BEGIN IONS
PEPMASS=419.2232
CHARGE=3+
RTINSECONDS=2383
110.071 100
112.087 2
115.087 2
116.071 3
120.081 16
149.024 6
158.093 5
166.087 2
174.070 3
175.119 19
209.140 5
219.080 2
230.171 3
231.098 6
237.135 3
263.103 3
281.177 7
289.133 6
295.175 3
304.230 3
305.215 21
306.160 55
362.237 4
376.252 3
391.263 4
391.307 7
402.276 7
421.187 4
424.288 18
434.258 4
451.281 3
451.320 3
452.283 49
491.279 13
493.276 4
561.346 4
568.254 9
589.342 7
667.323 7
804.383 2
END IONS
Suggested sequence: [TMTpro]-FHVFDMR
Confidence in the match: almost certain, 99%
Mods: a TMTpro tag on the N-terminus | Theoretical neutral mass: 1254.6504 Da | Error: -2.1 ppm | Matched intensity: 79% | Cleavages seen: 6 of 6 | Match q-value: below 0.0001 | Measured neutral mass: 1254.648 Da | Stretches of unproven order: none
Ions assigned:
Imm-H: 110.071
y_2+: 306.160
b_1+: 452.283
whole tag: 305.215
y_1+: 175.119
a_1+: 424.288
Imm-F: 120.081
y_4+: 568.254
y_5+: 667.323
b_2+: 589.342
y_2-NH3+: 289.133
y_1-NH3+: 158.093
int HV-CO: 209.140
a_2+: 561.346
y_3+: 421.187
int FD: 263.103
int HV: 237.135
b_2++: 295.175
Imm-R-NH3: 112.087
y_6+: 804.383

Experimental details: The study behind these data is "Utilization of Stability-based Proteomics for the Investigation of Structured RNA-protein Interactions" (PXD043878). Taxonomy: Homo sapiens. The sample: strain: LNCaP; material: nuclear lysate. Protease used: trypsin. Acquired on Orbitrap Exploris 480 with HCD.